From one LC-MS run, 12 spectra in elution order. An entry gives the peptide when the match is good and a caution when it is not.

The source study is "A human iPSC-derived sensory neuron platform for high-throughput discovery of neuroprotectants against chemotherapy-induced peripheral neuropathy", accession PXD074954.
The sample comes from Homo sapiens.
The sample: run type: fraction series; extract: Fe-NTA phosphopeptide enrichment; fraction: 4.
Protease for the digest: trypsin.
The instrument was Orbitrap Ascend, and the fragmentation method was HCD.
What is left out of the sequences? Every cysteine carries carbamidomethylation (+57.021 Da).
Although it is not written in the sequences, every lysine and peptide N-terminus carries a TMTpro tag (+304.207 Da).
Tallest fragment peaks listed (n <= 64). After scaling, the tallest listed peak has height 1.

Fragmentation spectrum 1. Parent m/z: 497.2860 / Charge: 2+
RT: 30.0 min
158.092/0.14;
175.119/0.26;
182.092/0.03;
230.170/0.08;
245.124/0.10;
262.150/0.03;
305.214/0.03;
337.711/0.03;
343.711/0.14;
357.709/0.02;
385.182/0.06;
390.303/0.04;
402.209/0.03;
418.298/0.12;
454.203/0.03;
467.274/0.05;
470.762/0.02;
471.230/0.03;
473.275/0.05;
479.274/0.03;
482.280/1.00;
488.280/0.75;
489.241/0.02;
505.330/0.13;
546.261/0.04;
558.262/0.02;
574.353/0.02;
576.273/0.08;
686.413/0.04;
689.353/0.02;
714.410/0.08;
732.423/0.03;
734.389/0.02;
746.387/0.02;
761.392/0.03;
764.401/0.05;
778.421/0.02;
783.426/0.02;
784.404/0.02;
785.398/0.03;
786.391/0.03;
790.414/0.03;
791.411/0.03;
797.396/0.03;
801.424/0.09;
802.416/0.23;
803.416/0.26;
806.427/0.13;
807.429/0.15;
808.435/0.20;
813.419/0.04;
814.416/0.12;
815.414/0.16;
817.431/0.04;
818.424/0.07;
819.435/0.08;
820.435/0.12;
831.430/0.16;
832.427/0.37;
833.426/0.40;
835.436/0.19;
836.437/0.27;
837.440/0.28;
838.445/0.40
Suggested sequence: LSSS(-h2o)ASR [85%] / none of these [15%]
Elemental formula: C35[13C]7H73N11[15N]2O14 | Precursor mass error: -0.1 ppm | Cleavages seen: 5 of 6 | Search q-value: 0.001
Fragment matches:
488.280 parent-H2O^2+
175.119 y1
158.092 y1-NH3
505.330 b2
418.298 b1
245.124 y5^2+
576.273 y6
714.410 b5-H2O
385.182 y4-NH3
390.303 a1
732.423 b5
402.209 y4
305.214 whole tag
471.230 y5-H2O
262.150 y2
489.241 y5
574.353 b3-H2O
558.262 y6-H2O

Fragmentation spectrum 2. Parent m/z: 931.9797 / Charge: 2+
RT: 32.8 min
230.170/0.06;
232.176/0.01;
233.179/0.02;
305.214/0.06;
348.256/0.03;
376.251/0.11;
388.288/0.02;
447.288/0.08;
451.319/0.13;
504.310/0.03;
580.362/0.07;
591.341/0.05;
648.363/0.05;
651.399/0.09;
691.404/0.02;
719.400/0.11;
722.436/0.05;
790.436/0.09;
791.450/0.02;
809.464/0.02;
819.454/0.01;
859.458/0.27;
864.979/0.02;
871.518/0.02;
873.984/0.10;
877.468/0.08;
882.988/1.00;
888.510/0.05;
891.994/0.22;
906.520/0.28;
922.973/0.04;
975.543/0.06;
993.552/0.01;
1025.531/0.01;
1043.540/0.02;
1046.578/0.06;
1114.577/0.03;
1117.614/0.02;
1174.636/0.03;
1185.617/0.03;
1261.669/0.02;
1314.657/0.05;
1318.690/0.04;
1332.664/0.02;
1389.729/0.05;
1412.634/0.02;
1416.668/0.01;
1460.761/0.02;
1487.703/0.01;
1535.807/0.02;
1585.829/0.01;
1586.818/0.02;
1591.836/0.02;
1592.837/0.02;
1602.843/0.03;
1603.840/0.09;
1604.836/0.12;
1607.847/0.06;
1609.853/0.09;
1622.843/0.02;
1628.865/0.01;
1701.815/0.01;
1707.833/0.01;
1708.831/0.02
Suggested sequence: AAGSGAAS(ph)PSAAEK [95%]
Elemental formula: C63[13C]14H130N17[15N]4O29P | Precursor mass error: +0.9 ppm | Cleavages seen: 13 of 13 | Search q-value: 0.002
Fragment matches:
882.988 parent-H3PO4^2+
906.520 y6
859.458 b8-H3PO4
451.319 y1
719.400 b6
376.251 b1
790.436 b7
651.399 y3
447.288 b2
580.362 y2
305.214 whole tag
1046.578 y8-H3PO4
975.543 y7-H3PO4
888.510 y6-H2O
722.436 y4
648.363 b5
1314.657 b13-H3PO4
1389.729 y13-H3PO4
591.341 b4
1318.690 y12-H3PO4
922.973 parent-H2O^2+
1174.636 y10-H3PO4
1114.577 b11-H3PO4
504.310 b3
1185.617 b12-H3PO4
348.256 a1
1261.669 y11-H3PO4
691.404 a6
1117.614 y9-H3PO4
809.464 y5
1043.540 b10-H3PO4
791.450 y5-H2O
1412.634 b13
1487.703 y13
1416.668 y12

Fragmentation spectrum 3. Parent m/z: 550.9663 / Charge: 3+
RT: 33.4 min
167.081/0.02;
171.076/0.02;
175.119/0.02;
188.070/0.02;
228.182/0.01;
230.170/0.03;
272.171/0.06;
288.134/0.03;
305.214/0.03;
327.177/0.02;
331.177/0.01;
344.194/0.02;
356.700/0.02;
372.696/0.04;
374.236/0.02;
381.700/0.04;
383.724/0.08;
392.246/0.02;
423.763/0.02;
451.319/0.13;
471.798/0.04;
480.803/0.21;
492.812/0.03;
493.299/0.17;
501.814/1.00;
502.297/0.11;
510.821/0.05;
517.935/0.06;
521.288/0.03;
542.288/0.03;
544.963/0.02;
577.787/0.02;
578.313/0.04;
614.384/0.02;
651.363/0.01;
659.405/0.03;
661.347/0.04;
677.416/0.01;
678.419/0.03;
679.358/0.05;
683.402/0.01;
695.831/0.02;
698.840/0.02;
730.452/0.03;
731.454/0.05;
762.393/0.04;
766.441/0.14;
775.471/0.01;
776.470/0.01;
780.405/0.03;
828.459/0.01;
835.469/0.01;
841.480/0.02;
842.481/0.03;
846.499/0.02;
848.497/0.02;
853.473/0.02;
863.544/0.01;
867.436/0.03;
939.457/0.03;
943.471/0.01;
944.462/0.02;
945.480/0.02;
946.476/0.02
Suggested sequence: no confident match

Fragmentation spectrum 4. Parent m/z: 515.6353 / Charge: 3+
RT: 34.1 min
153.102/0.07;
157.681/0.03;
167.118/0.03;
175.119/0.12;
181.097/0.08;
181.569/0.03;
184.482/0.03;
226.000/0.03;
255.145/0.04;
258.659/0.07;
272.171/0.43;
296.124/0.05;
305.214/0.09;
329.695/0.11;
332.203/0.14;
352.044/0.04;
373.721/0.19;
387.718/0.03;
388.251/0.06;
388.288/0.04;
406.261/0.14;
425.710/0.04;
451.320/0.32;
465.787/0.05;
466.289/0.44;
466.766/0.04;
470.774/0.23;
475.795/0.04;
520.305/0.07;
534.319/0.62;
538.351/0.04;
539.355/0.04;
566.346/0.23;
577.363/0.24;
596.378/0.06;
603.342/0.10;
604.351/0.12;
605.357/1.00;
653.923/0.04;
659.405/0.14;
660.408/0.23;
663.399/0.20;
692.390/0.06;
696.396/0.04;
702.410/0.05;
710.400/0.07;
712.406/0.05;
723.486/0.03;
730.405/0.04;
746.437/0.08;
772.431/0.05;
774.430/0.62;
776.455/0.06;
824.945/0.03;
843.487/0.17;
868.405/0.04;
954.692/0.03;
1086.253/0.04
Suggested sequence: TQAPPT(-h2o)PDK [90%]
Elemental formula: C57[13C]14H115N13[15N]4O20 | Precursor mass error: -0.9 ppm | Cleavages seen: 8 of 8 | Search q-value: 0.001
Fragment matches:
605.357 b3
534.319 b2
451.320 y1
577.363 a3
470.774 y6^2+
566.346 y2
663.399 y3
373.721 y4^2+
843.487 y5
406.261 b1
332.203 y3^2+
305.214 whole tag
181.097 int. PT(-h2o)
746.437 y4
153.102 int. PT(-h2o)-CO
702.410 b4
296.124 int. T(-h2o)PD

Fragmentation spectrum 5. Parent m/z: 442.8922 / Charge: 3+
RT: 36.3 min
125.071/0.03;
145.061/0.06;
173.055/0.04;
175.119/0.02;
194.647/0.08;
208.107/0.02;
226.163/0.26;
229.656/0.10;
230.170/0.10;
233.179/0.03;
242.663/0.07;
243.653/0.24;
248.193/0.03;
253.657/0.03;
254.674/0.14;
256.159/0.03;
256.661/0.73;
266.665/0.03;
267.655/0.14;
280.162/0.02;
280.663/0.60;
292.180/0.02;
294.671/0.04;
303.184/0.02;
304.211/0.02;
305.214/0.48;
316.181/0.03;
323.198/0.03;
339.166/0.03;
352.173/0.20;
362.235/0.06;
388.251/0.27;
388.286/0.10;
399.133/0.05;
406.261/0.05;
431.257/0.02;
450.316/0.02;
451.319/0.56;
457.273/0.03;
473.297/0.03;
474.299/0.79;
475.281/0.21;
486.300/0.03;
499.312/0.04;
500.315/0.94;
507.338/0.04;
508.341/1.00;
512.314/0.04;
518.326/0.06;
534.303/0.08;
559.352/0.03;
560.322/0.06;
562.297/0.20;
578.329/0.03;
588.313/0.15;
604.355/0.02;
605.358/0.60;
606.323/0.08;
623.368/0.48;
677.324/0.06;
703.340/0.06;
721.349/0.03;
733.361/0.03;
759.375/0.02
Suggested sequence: unknown

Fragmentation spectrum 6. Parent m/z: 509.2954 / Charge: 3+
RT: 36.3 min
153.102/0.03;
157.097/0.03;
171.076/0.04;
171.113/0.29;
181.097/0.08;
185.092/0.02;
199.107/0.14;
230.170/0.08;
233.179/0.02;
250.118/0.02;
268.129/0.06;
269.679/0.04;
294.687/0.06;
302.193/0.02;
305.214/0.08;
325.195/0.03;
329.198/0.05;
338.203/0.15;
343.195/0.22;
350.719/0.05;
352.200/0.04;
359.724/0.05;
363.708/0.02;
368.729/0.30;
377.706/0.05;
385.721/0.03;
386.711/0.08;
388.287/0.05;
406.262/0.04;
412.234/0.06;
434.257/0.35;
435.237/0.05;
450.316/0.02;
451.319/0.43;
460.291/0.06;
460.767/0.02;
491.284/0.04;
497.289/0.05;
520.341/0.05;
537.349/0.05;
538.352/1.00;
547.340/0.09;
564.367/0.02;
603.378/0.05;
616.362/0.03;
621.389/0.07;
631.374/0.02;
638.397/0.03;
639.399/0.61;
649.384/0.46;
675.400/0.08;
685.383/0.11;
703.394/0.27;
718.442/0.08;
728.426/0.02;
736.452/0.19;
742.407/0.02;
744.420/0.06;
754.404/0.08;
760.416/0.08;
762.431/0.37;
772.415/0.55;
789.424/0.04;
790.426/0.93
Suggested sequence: EISS(-h2o)SPTSK [50%] / EIS(-h2o)SSPTSK [40%]
Fragment matches for the leading candidate:
538.352 y2
790.426 b5
639.399 y3
772.415 b5-H2O
451.319 y1
762.431 a5
434.257 b1
368.729 y4^2+
171.113 int. PT-CO
703.394 b4
736.452 y4
199.107 int. PT
685.383 b4-H2O
547.340 b2
675.400 a4
181.097 int. PT-H2O
305.214 whole tag
718.442 y4-H2O
621.389 y3-H2O
359.724 y4-H2O^2+
520.341 y2-H2O
406.262 a1
269.679 y2^2+
616.362 b3-H2O
157.097 int. SP-CO
185.092 int. SP

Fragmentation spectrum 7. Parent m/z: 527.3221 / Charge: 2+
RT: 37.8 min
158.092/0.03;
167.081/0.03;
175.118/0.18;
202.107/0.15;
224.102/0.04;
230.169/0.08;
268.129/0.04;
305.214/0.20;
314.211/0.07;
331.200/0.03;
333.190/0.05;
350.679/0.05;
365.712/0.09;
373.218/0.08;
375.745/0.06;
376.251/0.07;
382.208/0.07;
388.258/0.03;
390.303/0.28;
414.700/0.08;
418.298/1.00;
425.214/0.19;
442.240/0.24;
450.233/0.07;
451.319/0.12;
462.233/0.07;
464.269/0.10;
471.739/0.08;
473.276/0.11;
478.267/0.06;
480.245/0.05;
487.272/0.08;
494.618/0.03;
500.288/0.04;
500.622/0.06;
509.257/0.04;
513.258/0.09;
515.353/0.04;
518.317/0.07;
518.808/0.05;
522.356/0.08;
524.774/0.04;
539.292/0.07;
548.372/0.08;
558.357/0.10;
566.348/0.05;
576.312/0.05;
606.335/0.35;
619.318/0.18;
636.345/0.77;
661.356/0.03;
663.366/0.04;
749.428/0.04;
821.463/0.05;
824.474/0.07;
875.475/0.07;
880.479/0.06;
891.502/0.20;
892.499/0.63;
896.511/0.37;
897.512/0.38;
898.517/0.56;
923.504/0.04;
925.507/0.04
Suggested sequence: LPPS(-h2o)PTR [85%] / none of these [15%]
Elemental formula: C42[13C]7H81N11[15N]2O12 | Precursor mass error: -0.6 ppm | Cleavages seen: 5 of 6 | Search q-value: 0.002
Fragment matches:
418.298 b1
636.345 y6
390.303 a1
442.240 y4
305.214 whole tag
425.214 y4-NH3
175.118 y1
619.318 y6-NH3
373.218 y3
462.233 int. PPS(-h2o)PT
518.317 parent-H2O^2+
539.292 y5
518.808 parent-NH3^2+
515.353 b2
268.129 int. S(-h2o)PT
158.092 y1-NH3

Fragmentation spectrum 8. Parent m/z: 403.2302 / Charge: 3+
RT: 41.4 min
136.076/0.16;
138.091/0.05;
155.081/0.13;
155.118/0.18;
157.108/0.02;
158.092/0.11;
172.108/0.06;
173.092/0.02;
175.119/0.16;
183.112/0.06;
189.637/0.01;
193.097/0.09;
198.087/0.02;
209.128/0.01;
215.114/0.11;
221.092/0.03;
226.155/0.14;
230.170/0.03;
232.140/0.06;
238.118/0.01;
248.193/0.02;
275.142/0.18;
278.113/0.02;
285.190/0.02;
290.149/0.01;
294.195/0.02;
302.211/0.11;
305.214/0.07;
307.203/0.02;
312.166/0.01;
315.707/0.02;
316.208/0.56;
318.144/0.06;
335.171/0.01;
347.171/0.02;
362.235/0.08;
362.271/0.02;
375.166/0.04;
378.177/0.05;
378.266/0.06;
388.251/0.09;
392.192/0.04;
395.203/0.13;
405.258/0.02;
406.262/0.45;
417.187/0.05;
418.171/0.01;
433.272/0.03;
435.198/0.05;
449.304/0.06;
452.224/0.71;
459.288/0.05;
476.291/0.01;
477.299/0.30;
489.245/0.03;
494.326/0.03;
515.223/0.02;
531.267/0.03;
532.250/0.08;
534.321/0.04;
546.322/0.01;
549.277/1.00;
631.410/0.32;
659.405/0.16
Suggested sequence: TAS(-h2o)LPGYGR [90%]
Elemental formula: C48[13C]7H87N13[15N]2O15 | Precursor mass error: +0.5 ppm | Cleavages seen: 8 of 8
Fragment matches:
549.277 y5
452.224 y4
406.262 b1
631.410 a4
477.299 b2
275.142 y5^2+
155.118 int. S(-h2o)L-CO
136.076 immonium Y
175.119 y1
659.405 b4
395.203 y3
155.081 int. PG
158.092 y1-NH3
215.114 y2-NH3
193.097 int. GY-CO
532.250 y5-NH3
305.214 whole tag
183.112 int. S(-h2o)L
378.266 a1
449.304 a2
232.140 y2
318.144 int. PGY
459.288 b2-H2O
435.198 y4-NH3
378.177 y3-NH3
375.166 int. PGYG
221.092 int. GY
278.113 int. GYG
157.108 y1-H2O
546.322 b3

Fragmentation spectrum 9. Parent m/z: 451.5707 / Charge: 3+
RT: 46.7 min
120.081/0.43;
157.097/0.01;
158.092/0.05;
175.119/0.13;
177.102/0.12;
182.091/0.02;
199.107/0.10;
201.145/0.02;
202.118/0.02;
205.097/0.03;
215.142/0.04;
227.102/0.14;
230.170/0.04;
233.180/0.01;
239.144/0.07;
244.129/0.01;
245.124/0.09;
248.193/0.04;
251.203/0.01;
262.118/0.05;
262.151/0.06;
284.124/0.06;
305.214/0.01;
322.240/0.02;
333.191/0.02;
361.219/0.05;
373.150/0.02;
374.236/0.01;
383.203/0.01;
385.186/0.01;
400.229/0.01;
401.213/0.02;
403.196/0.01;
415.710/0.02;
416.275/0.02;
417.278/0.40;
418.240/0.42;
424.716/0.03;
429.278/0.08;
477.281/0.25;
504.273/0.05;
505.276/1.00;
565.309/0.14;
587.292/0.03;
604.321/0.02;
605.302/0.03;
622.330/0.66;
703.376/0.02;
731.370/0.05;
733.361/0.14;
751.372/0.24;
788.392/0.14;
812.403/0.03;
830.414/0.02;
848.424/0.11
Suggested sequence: S(-h2o)MPEGFGVSR [90%]
Elemental formula: C53[13C]7H94N14[15N]2O17S | Precursor mass error: +1.7 ppm | Cleavages seen: 9 of 9 | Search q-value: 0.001
Fragment matches:
505.276 b2
622.330 y6
120.081 immonium F
418.240 y4
477.281 a2
751.372 y7
733.361 y7-H2O
565.309 y5
227.102 int. PE
788.392 b5
175.119 y1
177.102 int. GF-CO
848.424 y8
199.107 int. PE-CO
245.124 y2-NH3
284.124 int. PEG
262.151 y2
731.370 b4
158.092 y1-NH3
361.219 y3
262.118 int. GFG
605.302 y6-NH3
424.716 y8^2+
205.097 int. GF
415.710 y8-H2O^2+
703.376 a4
604.321 y6-H2O
401.213 y4-NH3
830.414 y8-H2O
305.214 whole tag
157.097 int. GV
400.229 y4-H2O
374.236 b1
244.129 int. GVS

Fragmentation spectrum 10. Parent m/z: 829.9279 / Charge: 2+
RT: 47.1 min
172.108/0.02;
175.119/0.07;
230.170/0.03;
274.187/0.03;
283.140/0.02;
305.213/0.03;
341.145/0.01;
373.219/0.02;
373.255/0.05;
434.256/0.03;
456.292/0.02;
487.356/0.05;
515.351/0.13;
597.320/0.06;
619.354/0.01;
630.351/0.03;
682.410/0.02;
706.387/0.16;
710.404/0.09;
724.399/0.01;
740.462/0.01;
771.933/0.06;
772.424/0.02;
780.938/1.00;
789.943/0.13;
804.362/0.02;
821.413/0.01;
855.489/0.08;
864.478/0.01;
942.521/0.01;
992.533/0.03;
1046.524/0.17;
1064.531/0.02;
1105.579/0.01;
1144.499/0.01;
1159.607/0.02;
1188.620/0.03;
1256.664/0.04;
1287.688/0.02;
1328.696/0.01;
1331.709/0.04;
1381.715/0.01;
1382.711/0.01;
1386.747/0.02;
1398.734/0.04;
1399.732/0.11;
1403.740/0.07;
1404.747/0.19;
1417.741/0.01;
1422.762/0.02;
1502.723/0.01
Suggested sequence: PLPQDSYT(ph)VVR [99%]
Elemental formula: C65[13C]7H117N16[15N]2O24P | Precursor mass error: +0.7 ppm | Cleavages seen: 8 of 10 | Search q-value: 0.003
Fragment matches:
780.938 parent-H3PO4^2+
1046.524 y9-H3PO4
706.387 y6-H3PO4
515.351 b2
855.489 b5
175.119 y1
487.356 a2
373.255 y3
274.187 y2
305.213 whole tag
1188.620 b8-H3PO4
1386.747 b10-H3PO4
456.292 y4-H3PO4
1287.688 b9-H3PO4
1159.607 y10-H3PO4
804.362 y6
821.413 parent-NH3^2+
942.521 b6
1144.499 y9
1105.579 b7
740.462 b4
341.145 int. PQD
619.354 y5-H3PO4

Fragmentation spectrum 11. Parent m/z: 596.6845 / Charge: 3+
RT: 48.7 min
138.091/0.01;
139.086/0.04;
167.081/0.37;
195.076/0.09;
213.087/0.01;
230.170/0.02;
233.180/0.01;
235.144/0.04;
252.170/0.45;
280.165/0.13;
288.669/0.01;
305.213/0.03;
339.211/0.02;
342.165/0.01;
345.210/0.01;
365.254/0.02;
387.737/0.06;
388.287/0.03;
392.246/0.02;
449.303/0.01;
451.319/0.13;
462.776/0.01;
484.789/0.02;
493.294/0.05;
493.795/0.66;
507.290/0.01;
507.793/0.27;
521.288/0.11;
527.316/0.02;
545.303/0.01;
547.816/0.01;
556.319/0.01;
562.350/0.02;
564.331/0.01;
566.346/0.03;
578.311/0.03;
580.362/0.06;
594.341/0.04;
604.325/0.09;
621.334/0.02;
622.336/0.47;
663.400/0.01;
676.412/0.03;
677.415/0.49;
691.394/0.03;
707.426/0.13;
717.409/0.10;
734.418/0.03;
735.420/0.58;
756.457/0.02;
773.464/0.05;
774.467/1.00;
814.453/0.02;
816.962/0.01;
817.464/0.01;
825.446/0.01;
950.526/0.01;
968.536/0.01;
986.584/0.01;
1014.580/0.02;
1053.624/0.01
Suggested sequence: SETILS(-h2o)PPPEK [85%] / none of these [15%]
Elemental formula: C69[13C]14H136N14[15N]4O24 | Precursor mass error: -0.5 ppm | Cleavages seen: 8 of 10 | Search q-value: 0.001
Fragment matches:
774.467 y4
735.420 b4
677.415 y3
622.336 b3
167.081 int. S(-h2o)P
280.165 int. LS(-h2o)P
451.319 y1
707.426 a4
521.288 b2
717.409 b4-H2O
604.325 b3-H2O
387.737 y4^2+
580.362 y2
493.294 a2
594.341 a3
139.086 int. S(-h2o)P-CO
305.213 whole tag
392.246 b1
756.457 y4-H2O
527.316 y7^2+
562.350 y2-H2O
339.211 y3^2+
1014.580 b7
986.584 a7
1053.624 y7

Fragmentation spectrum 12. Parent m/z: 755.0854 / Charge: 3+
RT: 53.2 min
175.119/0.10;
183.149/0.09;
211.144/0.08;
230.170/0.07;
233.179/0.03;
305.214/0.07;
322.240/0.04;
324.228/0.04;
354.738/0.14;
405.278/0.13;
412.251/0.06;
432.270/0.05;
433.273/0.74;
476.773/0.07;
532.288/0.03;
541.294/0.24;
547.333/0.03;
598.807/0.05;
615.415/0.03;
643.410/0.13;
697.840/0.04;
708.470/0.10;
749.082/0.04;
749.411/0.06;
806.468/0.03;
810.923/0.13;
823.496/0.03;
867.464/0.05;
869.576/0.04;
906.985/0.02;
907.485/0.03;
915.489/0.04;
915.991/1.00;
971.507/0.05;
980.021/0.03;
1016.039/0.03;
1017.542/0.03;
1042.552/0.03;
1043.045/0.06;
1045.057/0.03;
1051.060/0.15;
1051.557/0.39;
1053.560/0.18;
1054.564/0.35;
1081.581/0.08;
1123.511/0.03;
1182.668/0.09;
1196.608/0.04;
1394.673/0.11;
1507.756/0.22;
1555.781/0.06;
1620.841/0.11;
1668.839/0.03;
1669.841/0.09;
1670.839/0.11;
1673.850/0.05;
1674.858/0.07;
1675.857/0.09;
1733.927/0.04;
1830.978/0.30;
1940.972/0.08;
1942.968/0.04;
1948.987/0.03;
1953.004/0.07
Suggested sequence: QPLLLS(-h2o)EDEEDTKR [80%] / QPLLLSE(-h2o)DEEDTKR [5%]
Fragment matches for the leading candidate:
915.991 y13^2+
433.273 b1
1830.978 y13
541.294 y6^2+
1507.756 y10
354.738 y3^2+
405.278 a1
643.410 b3
810.923 y11^2+
1394.673 y9
1620.841 y11
175.119 y1
708.470 y3
1182.668 b8
183.149 int. PL-CO
1081.581 y6
211.144 int. PL
305.214 whole tag
476.773 y5^2+
1555.781 b11
749.411 parent-NH3^3+
412.251 y4^2+
867.464 y12^2+
598.807 y7^2+
324.228 int. PLL
697.840 y9^2+
869.576 b5
1733.927 y12
749.082 parent-H2O^3+
1196.608 y7
907.485 y13-NH3^2+
823.496 y4
615.415 a3
806.468 y4-NH3
532.288 y6-H2O^2+
906.985 y13-H2O^2+